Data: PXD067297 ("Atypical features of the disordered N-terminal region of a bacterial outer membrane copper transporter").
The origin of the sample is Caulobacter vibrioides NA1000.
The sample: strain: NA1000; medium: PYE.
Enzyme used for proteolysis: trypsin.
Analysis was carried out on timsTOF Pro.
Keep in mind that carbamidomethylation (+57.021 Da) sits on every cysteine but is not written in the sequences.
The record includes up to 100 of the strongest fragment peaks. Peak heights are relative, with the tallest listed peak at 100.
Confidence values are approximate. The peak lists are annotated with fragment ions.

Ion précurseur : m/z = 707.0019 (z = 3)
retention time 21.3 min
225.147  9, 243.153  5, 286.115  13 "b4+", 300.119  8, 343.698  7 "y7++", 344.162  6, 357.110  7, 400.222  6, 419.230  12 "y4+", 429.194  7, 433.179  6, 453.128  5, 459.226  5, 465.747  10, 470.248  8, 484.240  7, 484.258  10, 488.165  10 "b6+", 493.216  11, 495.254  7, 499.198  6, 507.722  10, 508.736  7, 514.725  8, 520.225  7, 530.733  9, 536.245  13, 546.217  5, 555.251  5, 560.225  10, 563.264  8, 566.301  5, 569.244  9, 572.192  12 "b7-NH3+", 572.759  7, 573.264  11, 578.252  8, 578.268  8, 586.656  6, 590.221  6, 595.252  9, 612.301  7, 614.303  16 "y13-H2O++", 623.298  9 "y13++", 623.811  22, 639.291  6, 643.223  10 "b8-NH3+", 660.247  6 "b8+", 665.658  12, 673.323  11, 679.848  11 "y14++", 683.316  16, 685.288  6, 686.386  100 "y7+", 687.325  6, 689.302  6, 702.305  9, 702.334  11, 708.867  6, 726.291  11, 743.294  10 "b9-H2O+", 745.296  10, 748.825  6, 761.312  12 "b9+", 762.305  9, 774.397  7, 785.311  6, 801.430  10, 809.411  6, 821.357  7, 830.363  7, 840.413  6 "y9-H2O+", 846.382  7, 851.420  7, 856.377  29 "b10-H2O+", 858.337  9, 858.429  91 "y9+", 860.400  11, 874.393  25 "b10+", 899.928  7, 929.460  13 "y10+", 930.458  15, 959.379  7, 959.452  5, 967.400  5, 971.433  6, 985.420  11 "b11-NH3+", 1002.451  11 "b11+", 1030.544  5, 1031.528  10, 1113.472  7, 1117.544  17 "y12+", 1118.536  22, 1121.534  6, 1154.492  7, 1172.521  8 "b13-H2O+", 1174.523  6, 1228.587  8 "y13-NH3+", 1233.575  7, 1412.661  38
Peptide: GGGNSDTATIQSTAGDPGLNSAK
Estimated probability: 90%
Formula: C84H139N27O37
Cleavages seen: 10 of 22
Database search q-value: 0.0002
Protein: Outer membrane pilus secretion channel CpaC (cpaC, A0A0H3CC36)
Protein positions: 310-332
Species: Caulobacter vibrioides
Observed mass: 2117.984 Da
Stretches of unproven order: G1-N4, S5-D6, T7-A8, S12-T13, G15-D16, P17-L19, N20-K23